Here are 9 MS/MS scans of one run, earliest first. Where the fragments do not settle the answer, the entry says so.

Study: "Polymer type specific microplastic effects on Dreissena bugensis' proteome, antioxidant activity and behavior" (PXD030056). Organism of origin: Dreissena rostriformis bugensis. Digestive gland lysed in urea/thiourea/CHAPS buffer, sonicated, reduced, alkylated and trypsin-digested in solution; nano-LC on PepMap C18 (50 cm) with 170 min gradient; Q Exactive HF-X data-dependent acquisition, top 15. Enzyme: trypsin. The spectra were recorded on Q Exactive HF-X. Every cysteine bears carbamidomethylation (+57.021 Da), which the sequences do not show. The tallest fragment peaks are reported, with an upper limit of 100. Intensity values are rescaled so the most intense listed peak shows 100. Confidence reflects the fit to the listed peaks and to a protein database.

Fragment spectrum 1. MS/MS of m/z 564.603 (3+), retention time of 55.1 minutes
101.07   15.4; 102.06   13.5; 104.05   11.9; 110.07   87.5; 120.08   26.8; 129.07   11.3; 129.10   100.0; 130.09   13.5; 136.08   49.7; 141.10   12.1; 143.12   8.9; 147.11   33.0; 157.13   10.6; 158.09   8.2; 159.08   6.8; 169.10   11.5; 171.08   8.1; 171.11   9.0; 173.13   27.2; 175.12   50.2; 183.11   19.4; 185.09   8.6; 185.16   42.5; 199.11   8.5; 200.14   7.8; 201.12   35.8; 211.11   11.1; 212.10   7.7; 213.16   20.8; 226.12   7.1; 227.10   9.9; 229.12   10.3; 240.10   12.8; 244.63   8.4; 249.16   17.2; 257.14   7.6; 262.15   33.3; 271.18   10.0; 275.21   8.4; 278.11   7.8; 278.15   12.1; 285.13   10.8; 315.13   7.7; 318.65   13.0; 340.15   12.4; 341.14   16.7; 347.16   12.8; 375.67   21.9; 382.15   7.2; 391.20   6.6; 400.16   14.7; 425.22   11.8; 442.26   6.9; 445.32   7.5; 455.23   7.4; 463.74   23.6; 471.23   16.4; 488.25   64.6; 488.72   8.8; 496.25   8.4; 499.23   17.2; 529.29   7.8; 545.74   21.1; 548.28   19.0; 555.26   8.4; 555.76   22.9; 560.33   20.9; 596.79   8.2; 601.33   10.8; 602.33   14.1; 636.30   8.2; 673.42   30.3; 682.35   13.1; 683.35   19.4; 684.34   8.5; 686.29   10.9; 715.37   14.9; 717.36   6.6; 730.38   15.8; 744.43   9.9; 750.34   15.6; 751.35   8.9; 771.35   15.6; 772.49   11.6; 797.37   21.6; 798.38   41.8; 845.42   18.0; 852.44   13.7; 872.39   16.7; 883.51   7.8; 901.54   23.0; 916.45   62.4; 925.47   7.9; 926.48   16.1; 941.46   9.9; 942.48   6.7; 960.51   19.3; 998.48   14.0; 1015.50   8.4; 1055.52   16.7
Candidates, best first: {"HFDVHGGPENIPESR isolated at M+1": 0.99}
Matched peaks:
Imm-E	102.06
Imm-H	110.07
Imm-F	120.08
y1-NH3	158.09
y1	175.12
internal GGP	212.10
y4++	244.63
a2	257.14
y2	262.15
b2	285.13
b5++	318.65
internal PEN	341.14
b6++	347.16
b7++	375.67
b3-H2O	382.15
y3	391.20
b3	400.16
y4-NH3	471.23
y4	488.25
b9++	488.72
b4	499.23
b10++	545.74
y11++	596.79
y5	601.33
b5	636.30
y6	715.37
b7	750.34
y8	941.46
y9	998.48
y10	1055.52

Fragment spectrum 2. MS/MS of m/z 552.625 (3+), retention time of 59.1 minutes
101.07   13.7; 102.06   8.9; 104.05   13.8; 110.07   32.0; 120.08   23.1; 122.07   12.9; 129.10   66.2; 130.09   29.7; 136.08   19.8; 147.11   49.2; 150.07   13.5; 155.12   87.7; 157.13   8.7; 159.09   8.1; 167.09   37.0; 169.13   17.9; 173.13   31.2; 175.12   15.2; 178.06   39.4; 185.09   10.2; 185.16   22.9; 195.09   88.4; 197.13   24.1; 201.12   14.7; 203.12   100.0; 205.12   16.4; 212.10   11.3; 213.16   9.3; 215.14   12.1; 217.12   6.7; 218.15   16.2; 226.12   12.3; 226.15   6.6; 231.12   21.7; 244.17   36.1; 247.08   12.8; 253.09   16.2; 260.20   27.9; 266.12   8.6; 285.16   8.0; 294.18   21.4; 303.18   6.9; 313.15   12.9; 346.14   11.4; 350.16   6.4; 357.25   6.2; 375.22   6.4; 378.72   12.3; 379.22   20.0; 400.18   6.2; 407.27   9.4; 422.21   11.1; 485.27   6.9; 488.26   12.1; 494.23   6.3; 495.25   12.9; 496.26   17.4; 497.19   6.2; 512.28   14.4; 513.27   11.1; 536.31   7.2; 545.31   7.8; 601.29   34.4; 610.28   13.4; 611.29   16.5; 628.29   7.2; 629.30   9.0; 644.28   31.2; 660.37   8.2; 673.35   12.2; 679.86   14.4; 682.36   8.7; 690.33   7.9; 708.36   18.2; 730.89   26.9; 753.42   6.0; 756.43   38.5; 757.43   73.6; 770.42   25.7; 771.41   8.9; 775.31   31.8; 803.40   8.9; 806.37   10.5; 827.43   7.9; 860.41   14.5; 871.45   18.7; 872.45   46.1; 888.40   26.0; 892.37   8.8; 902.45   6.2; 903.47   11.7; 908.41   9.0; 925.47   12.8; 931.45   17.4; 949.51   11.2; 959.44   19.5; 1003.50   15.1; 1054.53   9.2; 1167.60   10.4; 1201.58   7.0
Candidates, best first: {"GHPPVIEGDLQHDIK isolated at M+1": 0.99}
Matched peaks:
Imm-Q	101.07
Imm-E	102.06
Imm-H	110.07
y1-H2O	129.10
y1-NH3	130.09
y1	147.11
a2	167.09
b2	195.09
y2	260.20
internal PPV	294.18
y3	375.22
b5	488.26
internal DLQH	494.23
y4-NH3	495.25
y4	512.28
internal PPVIE	536.31
y12-H2O++	673.35
y12++	682.36
y13++	730.89
y6	753.42
b9	902.45
y8	925.47
y9	1054.53
y10	1167.60

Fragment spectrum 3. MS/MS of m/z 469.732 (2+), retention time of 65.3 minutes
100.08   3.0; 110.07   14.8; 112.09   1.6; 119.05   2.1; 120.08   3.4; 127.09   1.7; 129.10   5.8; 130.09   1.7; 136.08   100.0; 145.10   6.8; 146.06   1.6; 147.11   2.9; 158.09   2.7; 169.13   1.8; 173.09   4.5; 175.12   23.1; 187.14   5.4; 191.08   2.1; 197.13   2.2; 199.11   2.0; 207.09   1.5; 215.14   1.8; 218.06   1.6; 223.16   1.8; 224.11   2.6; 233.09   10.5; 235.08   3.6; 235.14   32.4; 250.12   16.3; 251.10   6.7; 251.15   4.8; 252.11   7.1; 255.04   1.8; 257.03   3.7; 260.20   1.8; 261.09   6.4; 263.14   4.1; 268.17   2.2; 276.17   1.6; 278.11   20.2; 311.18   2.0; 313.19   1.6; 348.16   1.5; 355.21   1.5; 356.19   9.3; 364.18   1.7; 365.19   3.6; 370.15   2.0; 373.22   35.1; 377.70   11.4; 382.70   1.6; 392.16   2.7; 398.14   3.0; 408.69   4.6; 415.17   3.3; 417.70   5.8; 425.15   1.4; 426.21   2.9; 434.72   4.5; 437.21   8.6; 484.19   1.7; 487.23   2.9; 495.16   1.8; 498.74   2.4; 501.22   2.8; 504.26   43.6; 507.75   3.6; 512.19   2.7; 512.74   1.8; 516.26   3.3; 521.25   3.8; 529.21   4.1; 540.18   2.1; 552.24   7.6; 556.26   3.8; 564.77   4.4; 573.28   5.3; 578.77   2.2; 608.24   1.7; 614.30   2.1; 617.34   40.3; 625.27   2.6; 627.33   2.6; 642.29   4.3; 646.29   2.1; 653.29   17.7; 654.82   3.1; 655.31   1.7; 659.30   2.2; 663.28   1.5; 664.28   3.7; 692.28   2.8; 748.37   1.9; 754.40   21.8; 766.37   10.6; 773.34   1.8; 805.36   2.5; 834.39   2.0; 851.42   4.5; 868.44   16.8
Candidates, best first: {"ATLTDFDR": 0.75, "another sequence or form": 0.25}
Matched peaks:
Imm-R-NH3	112.09
Imm-F	120.08
a2	145.10
y1-NH3	158.09
b2	173.09
y1	175.12
b3-H2O	268.17
y3	437.21
y4	552.24
y5	653.29
y6-H2O	748.37
y6	766.37

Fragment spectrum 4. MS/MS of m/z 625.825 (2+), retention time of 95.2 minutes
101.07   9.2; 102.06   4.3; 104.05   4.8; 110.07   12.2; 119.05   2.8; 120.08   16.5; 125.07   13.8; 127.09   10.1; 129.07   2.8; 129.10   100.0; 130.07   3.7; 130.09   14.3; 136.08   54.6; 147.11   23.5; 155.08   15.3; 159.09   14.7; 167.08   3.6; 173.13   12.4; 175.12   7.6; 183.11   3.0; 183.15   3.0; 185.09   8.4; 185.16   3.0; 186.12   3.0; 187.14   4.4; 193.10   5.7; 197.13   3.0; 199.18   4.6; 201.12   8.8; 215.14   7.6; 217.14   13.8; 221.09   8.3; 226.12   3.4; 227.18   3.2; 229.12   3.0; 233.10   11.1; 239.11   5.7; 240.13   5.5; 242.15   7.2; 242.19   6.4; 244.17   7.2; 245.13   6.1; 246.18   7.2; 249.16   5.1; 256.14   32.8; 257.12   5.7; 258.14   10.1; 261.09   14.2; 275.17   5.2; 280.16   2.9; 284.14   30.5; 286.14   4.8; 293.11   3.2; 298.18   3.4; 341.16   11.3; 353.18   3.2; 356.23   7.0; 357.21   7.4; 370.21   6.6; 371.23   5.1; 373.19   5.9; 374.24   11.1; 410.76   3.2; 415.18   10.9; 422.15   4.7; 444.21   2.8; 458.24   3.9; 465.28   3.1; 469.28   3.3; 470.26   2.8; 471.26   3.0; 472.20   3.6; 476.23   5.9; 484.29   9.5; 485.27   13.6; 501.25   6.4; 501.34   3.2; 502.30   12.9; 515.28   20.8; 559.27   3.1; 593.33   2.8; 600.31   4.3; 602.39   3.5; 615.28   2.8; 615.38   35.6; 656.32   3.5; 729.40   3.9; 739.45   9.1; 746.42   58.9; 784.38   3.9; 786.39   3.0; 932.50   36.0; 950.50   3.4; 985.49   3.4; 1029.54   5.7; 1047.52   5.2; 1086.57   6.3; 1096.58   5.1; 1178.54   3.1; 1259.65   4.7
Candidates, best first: {"YGPWMIQQVK isolated at M+1": 0.99}
Matched peaks:
Imm-Q	101.07
Imm-M	104.05
y1-H2O	129.10
y1-NH3	130.09
Imm-Y	136.08
y1	147.11
Imm-W	159.09
a2	193.10
b2	221.09
y2	246.18
internal GPW	341.16
y3-NH3	357.21
internal IQQ	370.21
internal MIQ	373.19
y3	374.24
internal PWM	415.18
y7-NH3++	458.24
internal GPWM	472.20
y4-H2O	484.29
y4-NH3	485.27
internal MIQQ	501.25
y4	502.30
y8++	515.28
internal WMIQ	559.27
y5	615.38
internal PWMIQ	656.32
y6-NH3	729.40
y6	746.42
internal PWMIQQ	784.38
y7	932.50
y8	1029.54
y9	1086.57

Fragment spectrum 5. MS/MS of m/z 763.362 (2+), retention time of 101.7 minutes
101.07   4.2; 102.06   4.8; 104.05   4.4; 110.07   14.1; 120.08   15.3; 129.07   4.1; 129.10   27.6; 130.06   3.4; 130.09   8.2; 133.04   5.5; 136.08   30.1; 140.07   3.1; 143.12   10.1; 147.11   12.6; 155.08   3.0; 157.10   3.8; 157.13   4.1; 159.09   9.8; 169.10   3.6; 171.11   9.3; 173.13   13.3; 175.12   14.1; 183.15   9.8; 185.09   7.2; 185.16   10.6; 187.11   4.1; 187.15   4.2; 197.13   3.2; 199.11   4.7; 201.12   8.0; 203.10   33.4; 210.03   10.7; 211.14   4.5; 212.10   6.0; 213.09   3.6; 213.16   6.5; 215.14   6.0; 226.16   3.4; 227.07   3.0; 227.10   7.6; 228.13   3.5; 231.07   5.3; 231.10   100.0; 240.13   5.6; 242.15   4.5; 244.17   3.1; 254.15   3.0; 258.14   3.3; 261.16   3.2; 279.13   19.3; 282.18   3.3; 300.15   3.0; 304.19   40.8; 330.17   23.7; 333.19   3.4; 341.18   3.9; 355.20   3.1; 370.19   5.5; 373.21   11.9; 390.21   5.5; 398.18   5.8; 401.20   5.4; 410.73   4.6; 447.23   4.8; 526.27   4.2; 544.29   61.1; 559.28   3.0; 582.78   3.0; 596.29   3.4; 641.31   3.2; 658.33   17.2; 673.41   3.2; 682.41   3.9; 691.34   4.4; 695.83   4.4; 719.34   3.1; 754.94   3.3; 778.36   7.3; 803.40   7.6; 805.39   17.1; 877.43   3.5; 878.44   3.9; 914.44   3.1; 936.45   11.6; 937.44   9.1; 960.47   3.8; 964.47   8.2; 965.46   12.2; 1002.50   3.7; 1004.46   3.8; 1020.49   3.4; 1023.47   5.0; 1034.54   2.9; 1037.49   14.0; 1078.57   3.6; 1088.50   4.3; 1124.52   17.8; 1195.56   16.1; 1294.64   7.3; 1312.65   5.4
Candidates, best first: {"TEVASTMFNPGGWK isolated at M+1": 0.99}
Matched peaks:
Imm-E	102.06
Imm-M	104.05
Imm-F	120.08
y1-H2O	129.10
y1-NH3	130.09
internal VA-CO	143.12
y1	147.11
internal PG	155.08
Imm-W	159.09
internal VA	171.11
a2	203.10
internal NP	212.10
b2-H2O	213.09
b2	231.10
internal VAS-H2O	240.13
internal VAS	258.14
internal EVA	300.15
b3	330.17
y2	333.19
a4	373.21
y3	390.21
internal PGGW	398.18
b4	401.20
y4	447.23
y5	544.29
y6-NH3	641.31
y6	658.33
y7	805.39
y9	1037.49
y10	1124.52
y11	1195.56

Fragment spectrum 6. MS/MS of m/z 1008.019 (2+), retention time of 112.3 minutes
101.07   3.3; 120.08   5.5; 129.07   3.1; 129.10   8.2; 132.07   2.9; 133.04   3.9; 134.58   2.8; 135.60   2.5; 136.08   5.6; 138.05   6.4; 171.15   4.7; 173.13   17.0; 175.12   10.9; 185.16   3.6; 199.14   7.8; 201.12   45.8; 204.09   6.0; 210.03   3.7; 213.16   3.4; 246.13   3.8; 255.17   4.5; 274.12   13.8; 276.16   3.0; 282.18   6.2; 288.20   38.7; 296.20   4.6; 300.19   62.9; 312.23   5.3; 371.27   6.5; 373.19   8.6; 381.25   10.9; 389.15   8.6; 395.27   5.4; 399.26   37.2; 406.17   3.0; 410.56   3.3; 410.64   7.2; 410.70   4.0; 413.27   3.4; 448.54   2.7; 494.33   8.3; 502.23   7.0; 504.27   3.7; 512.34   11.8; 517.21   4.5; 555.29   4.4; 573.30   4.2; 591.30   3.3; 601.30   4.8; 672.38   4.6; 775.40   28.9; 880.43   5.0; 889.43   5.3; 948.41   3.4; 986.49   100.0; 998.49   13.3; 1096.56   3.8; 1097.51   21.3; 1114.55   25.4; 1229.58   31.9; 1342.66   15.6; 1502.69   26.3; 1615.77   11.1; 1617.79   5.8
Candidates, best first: {"SIVVLCLDQPNPSSTDLR isolated at M+1": 0.99}
Matched peaks:
Imm-Q	101.07
Imm-C(cam)	133.04
internal VV-CO	171.15
a2	173.13
y1	175.12
internal IV-CO	185.16
internal VV	199.14
b2	201.12
internal IV	213.16
internal LC-CO	246.13
internal LC	274.12
b3-H2O	282.18
y2	288.20
b3	300.19
internal IVV	312.23
a4	371.27
internal VLC	373.19
b4-H2O	381.25
internal CLD	389.15
b4	399.26
b5-H2O	494.33
internal LCLD	502.23
b5	512.34
internal CLDQ	517.21
y5-H2O	573.30
y5	591.30
b6	672.38
y7	775.40
y8	889.43
y9	986.49
y10-NH3	1097.51
y10	1114.55
y11	1229.58
y12	1342.66
y13	1502.69
y14	1615.77

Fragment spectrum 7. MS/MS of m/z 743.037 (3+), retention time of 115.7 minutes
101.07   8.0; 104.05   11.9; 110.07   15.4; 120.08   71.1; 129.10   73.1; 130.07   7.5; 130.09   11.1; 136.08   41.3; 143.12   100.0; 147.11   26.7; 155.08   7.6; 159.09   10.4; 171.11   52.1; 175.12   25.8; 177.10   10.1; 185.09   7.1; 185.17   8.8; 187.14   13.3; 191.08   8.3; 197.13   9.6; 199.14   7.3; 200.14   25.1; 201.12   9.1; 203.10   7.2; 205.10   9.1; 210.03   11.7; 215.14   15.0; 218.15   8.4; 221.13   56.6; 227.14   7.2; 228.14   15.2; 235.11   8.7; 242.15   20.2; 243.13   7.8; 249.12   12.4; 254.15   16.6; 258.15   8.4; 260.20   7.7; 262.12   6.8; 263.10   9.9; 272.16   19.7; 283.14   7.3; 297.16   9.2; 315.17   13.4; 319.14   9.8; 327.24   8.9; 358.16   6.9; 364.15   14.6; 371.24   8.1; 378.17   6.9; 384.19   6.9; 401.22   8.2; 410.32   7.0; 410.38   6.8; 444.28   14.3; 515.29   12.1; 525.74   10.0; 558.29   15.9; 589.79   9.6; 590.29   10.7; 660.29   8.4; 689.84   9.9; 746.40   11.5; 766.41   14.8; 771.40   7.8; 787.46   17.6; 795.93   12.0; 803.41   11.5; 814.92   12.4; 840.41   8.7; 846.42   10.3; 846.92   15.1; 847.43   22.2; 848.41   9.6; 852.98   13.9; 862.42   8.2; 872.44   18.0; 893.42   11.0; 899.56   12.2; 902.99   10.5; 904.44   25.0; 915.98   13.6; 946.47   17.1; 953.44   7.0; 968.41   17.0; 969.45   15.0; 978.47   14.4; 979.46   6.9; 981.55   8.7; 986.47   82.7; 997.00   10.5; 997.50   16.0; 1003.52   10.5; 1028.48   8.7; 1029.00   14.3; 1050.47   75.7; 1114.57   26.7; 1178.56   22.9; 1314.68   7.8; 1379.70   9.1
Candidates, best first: {"GITFDSGGISIKPSANM(+15.99)DLMR isolated at M+1": 0.65, "GITFDSGGISIKPSANMDLM(+15.99)R isolated at M+1": 0.30}
Too few site-determining ions to place the modification firmly.
Matched peaks (top candidate):
Imm-M	104.05
Imm-F	120.08
a2	143.12
b2	171.11
y1	175.12
internal GGI	228.14
b3-H2O	254.15
internal GIS	258.15
b3	272.16
internal SGGI	315.17
internal TFD	364.15
b4-H2O	401.22
y9++	525.74
y10++	589.79
y10++ isotope	590.29
b7-H2O	660.29
y12++	689.84
y13++	746.40
y15++	803.41
b17++	846.92
b17++ isotope	847.43
b9	848.41
b18++	904.44
y18-NH3++	969.45
y9-CH4SO	986.47
y19++	1028.48
y9	1050.47
y10-CH4SO	1114.57
y10	1178.56
y12-CH4SO	1314.68

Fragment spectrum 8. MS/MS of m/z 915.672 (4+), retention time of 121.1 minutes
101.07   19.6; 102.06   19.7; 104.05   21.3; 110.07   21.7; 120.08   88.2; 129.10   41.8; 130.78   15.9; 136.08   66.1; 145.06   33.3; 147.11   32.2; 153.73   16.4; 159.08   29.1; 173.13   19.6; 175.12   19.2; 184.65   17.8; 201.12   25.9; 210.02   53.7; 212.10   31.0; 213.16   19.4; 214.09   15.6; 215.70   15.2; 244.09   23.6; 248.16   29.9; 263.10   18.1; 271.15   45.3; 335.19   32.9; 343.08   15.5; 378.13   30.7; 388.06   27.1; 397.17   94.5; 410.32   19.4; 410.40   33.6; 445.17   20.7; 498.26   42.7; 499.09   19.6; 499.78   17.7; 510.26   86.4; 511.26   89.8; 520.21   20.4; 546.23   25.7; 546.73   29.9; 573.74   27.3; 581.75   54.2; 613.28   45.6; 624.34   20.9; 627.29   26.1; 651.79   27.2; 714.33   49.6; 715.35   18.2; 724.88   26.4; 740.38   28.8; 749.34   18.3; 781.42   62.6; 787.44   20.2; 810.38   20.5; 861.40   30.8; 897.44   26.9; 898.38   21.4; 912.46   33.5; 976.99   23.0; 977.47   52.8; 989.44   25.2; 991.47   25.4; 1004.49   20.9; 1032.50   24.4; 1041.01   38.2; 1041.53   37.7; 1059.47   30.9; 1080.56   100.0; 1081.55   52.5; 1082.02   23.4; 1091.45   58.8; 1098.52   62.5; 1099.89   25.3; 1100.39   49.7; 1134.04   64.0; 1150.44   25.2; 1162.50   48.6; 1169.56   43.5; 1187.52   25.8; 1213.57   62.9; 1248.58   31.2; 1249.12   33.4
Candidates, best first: {"NRPNMTFDDAASAADQEFDLRPDPSGVLEYSTK isolated at M+2": 0.99}
Matched peaks:
Imm-Q	101.07
Imm-E	102.06
Imm-M	104.05
Imm-F	120.08
y1-H2O	129.10
Imm-Y	136.08
internal SG	145.06
y1	147.11
internal AS	159.08
internal PN	212.10
internal VL	213.16
internal DQ	244.09
y2	248.16
internal FD	263.10
b2	271.15
y3	335.19
internal FDD	378.13
internal PDPS	397.17
y4	498.26
b9++	546.23
b9++ isotope	546.73
b10++	581.75
b5	613.28
y5	627.29
b12-H2O++	651.79
b6	714.33
y13++	724.88
y6	740.38
y14++	781.42
b7	861.40
y16++	912.46
y17++	976.99
y18-NH3++	1032.50
y18++	1041.01
y29+++	1059.47
y10	1080.56
b9	1091.45
y19++	1098.52
y20++	1134.04
b10	1162.50
y21++	1169.56
y23++	1248.58

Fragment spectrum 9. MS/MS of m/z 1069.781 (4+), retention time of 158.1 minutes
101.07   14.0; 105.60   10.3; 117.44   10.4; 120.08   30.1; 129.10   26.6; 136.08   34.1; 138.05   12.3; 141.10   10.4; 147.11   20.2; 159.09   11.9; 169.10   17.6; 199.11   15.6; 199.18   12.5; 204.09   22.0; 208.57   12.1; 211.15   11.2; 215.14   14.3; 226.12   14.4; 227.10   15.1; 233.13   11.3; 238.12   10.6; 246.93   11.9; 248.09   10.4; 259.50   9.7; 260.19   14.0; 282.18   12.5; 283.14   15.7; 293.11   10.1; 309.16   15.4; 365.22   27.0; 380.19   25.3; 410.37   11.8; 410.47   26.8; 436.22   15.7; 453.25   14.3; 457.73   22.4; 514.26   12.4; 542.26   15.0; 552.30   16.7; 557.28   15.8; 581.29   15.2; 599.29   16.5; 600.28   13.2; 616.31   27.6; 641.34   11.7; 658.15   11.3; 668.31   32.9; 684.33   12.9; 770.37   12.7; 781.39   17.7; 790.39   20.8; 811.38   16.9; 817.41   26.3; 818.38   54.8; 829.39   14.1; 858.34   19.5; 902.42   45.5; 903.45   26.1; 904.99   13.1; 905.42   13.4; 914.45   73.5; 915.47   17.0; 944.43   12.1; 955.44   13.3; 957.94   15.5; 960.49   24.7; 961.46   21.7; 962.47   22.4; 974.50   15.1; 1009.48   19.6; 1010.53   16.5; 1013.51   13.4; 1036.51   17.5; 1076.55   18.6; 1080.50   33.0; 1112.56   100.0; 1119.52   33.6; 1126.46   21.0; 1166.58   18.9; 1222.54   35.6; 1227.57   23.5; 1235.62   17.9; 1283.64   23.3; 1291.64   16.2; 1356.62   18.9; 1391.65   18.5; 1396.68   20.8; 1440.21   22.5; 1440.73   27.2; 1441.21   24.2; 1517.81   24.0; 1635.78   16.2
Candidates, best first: {"LGPNAYPFFFELPPNAPASVTLQPAPGDTGKPCGVDYELK isolated at M+1": 0.80, "LGPNAYPFFFELPPN(+0.98)APASVTLQPAPGDTGKPCGVDYELK": 0.10}
The extra dalton could be deamidation or an isotope peak.
Matched peaks (top candidate):
Imm-Q	101.07
Imm-F	120.08
y1-H2O	129.10
Imm-Y	136.08
y1	147.11
y2	260.19
internal PNA	283.14
internal PPN	309.16
internal PPNA	380.19
b5-NH3	436.22
b5	453.25
y4	552.30
b6-NH3	599.29
b6	616.31
internal PFFFEL	781.39
y15++	818.38
y17++	902.42
y18-NH3++	957.94
y28+++	960.49
y9	1080.50
y22++	1166.58
b12	1396.68
y28++	1440.21
y15	1635.78